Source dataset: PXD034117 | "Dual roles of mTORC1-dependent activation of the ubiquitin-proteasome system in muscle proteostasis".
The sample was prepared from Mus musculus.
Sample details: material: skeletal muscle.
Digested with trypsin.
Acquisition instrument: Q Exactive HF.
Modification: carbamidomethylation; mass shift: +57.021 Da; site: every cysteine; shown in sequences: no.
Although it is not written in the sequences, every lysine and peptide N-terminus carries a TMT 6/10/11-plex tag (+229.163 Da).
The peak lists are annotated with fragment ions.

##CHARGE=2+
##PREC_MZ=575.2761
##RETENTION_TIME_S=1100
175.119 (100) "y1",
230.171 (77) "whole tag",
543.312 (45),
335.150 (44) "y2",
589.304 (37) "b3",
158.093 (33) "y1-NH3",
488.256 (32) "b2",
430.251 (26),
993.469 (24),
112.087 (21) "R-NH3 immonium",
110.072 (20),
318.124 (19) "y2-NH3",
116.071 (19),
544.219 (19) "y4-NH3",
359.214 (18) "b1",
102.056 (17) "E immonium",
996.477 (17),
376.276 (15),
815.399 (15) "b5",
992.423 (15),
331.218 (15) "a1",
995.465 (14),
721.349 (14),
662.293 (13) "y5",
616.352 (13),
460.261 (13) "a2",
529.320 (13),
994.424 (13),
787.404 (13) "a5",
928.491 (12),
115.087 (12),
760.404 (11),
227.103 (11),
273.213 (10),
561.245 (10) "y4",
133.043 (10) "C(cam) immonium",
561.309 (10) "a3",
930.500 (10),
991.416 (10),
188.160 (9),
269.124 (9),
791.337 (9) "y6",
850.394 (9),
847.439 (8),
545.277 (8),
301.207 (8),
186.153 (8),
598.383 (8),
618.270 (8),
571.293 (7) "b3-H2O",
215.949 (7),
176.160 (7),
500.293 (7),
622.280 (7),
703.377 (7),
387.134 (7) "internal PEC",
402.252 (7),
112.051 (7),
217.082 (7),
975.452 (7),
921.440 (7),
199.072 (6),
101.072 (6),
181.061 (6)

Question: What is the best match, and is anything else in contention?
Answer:
1. EETPECR (prob. 98%)
Probably co-isolated: AEVSSGSER, charge 2, m/z 575.80; its peaks: b2 430.251, b3 529.320, b4 616.352, y6 622.280, y7 721.349, b6 760.404, b7 847.439, y8 850.394